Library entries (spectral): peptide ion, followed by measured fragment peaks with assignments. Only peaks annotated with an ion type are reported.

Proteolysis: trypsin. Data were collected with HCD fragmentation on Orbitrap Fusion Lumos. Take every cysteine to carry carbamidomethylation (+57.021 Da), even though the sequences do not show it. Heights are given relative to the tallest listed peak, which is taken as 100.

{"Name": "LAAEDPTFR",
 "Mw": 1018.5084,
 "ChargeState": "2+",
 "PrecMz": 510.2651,
 "data": {"120.082": [2, "imm. F"], "143.083": [3, "int(AA)"], "157.135": [24, "a2"], "173.094": [4, "int(AE-CO)"], "175.120": [6, "y1"], "185.130": [25, "b2"], "199.108": [1, "int(PT)"], "201.089": [5, "int(AE)"], "245.080": [2, "int(ED)"], "256.168": [3, "b3"], "260.650": [3, "y4 2+"], "305.162": [2, "y2-NH3"], "316.116": [3, "int(AED)"], "322.189": [2, "y2"], "387.153": [1, "int(AAED)"], "423.239": [1, "y3"], "502.284": [4, "y4-H2O"], "503.266": [6, "y4-NH3"], "520.292": [100, "y4"], "618.297": [1, "y5-NH3"], "635.320": [17, "y5"], "746.352": [3, "y6-H2O"], "764.363": [15, "y6"], "817.394": [1, "y7-H2O"], "835.402": [48, "y7"], "845.417": [1, "b8"], "906.440": [27, "y8"]}}
P(correct): 99%

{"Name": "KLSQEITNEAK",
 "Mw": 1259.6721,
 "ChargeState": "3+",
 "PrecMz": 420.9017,
 "data": {"129.103": [100, "y1-H2O"], "130.087": [47, "y1-NH3"], "147.114": [84, "y1"], "201.125": [51, "y2-NH3"], "218.151": [25, "y2"], "242.189": [10, "b2"], "329.185": [35, "y3-H2O"], "345.141": [23, "int(SQE)"], "461.235": [20, "y4"], "562.289": [66, "y5"], "569.307": [16, "b5-NH3"], "586.326": [34, "b5"]}}
P(correct): 99%

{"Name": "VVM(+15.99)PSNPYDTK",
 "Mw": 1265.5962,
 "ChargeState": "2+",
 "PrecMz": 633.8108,
 "data": {"129.102": [5, "y1-H2O"], "147.113": [5, "y1"], "171.151": [27, "a2"], "199.146": [34, "b2"], "245.098": [3, "int(M(+15.99)P)"], "247.112": [6, "int(VM(+15.99))"], "248.162": [17, "y2"], "282.183": [4, "b3-CH4SO"], "299.136": [5, "int(PSN)"], "346.182": [18, "b3"], "363.190": [6, "y3"], "376.152": [6, "int(PYD)"], "446.177": [3, "int(M(+15.99)PSN)"], "461.221": [5, "y8 2+"], "490.198": [4, "int(NPYD)"], "502.745": [16, "y9-CH4SO 2+"], "534.742": [7, "y9 2+"], "601.809": [5, "precursor-CH4SO 2+"], "623.309": [37, "y5"], "674.278": [14, "int(PSNPYD)"], "719.344": [3, "y6-H2O"], "737.350": [9, "y6"], "824.391": [9, "y7"], "903.420": [9, "y8-H2O"], "921.439": [100, "y8"], "1004.474": [13, "y9-CH4SO"], "1068.474": [8, "y9"]}}
P(correct): 99%

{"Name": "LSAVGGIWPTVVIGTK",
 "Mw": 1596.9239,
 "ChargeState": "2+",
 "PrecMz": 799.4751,
 "data": {"129.103": [8, "y1-H2O"], "143.118": [12, "int(AV-CO)"], "159.092": [9, "imm. W"], "171.113": [11, "int(AV)"], "173.129": [8, "a2"], "183.114": [32, "b2-H2O"], "201.125": [24, "b2"], "228.136": [9, "int(AVG)"], "240.136": [11, "int(SAV-H2O)"], "254.152": [63, "b3-H2O"], "258.146": [19, "int(SAV)"], "272.162": [28, "b3"], "298.178": [9, "int(PTV)"], "305.184": [13, "y3"], "397.248": [18, "int(PTVV)"], "418.271": [25, "y4"], "457.280": [8, "a6"], "467.266": [10, "b6-H2O"], "485.280": [12, "b6"], "510.333": [13, "int(PTVVI)"], "517.338": [20, "y5"], "616.408": [9, "y6"], "717.458": [8, "y7"], "796.498": [7, "y8-H2O"], "814.512": [100, "y8"], "1000.592": [91, "y9"], "1095.672": [8, "y10-H2O"], "1170.699": [18, "y11"], "1326.791": [9, "y13"]}}
P(correct): 99%